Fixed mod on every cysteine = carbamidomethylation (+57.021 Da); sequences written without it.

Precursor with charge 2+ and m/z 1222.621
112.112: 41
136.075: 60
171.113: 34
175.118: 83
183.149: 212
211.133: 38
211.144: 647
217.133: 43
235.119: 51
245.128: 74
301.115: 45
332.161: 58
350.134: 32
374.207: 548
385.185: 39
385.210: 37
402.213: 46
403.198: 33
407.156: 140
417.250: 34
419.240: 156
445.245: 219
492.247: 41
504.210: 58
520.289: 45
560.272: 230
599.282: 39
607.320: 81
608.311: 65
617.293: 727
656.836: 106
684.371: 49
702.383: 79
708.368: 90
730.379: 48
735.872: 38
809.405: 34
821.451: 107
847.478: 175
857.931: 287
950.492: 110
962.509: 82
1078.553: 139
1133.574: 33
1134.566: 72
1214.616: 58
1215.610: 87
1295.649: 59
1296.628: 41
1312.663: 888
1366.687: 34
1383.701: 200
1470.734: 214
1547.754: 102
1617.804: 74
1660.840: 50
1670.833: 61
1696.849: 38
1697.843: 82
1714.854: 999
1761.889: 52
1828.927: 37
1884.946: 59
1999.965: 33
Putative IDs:
1. (+26)-LAYADGLPFSAPHQELTSTPFR: 90%
Calculated mass: 2443.2172 Da
Matched intensity: 86%
Precursor neutral mass: 2443.227 Da
Ions assigned:
112.112: 41 (a1)
136.075: 60 (Imm-Y)
171.113: 34 (internal GL)
175.118: 83 (y1)
183.149: 212 (a2)
211.133: 38 (n/a)
211.144: 647 (b2)
217.133: 43 (internal PF-CO)
235.119: 51 (internal PH)
245.128: 74 (internal PF)
301.115: 45 (n/a)
332.161: 58 (internal PFS)
350.134: 32 (internal YAD)
374.207: 548 (b3)
385.185: 39 (n/a)
385.210: 37 (n/a)
402.213: 46 (y3-NH3)
403.198: 33 (internal PFSA)
407.156: 140 (internal YADG)
417.250: 34 (a4)
419.240: 156 (y3)
445.245: 219 (b4)
492.247: 41 (n/a)
504.210: 58 (n/a)
520.289: 45 (y4)
560.272: 230 (b5)
599.282: 39 (b6-H2O)
607.320: 81 (y5)
608.311: 65 (n/a)
617.293: 727 (b6)
656.836: 106 (y11++)
684.371: 49 (n/a)
702.383: 79 (a7)
708.368: 90 (y6)
730.379: 48 (b7)
735.872: 38 (y13++)
809.405: 34 (y14++)
821.451: 107 (y7)
847.478: 175 (n/a)
857.931: 287 (y15++)
950.492: 110 (y8)
962.509: 82 (n/a)
1078.553: 139 (y9)
1133.574: 33 (n/a)
1134.566: 72 (n/a)
1214.616: 58 (n/a)
1215.610: 87 (y10)
1295.649: 59 (n/a)
1296.628: 41 (n/a)
1312.663: 888 (y11)
1366.687: 34 (b13)
1383.701: 200 (y12)
1470.734: 214 (y13)
1547.754: 102 (n/a)
1617.804: 74 (y14)
1660.840: 50 (n/a)
1670.833: 61 (n/a)
1696.849: 38 (y15-H2O)
1697.843: 82 (y15-NH3)
1714.854: 999 (y15)
1761.889: 52 (n/a)
1828.927: 37 (n/a)
1884.946: 59 (y17)
1999.965: 33 (n/a)

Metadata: The specimen is from Prevotella intermedia ATCC 25611 = DSM 20706. Sample details: strain: ATCC 25611. Digestion enzyme: trypsin. Tandem mass spectra were obtained on Orbitrap Fusion Lumos.